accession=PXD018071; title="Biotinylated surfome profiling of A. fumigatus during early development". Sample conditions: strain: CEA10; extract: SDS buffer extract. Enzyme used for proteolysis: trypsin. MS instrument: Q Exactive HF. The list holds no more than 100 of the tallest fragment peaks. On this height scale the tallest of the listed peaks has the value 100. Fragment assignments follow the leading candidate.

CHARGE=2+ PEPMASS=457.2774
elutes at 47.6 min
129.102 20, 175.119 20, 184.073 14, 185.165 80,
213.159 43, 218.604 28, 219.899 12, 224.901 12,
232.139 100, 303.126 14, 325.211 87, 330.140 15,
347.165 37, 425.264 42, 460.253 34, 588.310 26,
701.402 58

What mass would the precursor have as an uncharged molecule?
The expression (m/z − 1.00728) × 2 evaluates to 912.540 Da.

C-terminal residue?
Arginine, i.e. R.

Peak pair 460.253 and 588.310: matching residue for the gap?
For a gap of 128.057, the match is glutamine (Q), with residue mass 128.059.

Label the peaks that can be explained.
* 175.119 = y1
* 185.165 = a2
* 213.159 = b2
* 232.139 = y2
* 330.140 = y3-17
* 347.165 = y3
* 460.253 = y4
* 588.310 = y5
* 701.402 = y6

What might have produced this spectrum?
IVIQLN[Deamidated]GR
How sure: 99%

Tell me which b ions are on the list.
b2.

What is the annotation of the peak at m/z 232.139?
The peak at m/z 232.139 is the ion y2, which here means the last 2 residues (GR), charge 1+.

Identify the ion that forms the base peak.
The signal at m/z 232.139 corresponds to y2, namely the last 2 residues (GR), charge 1+.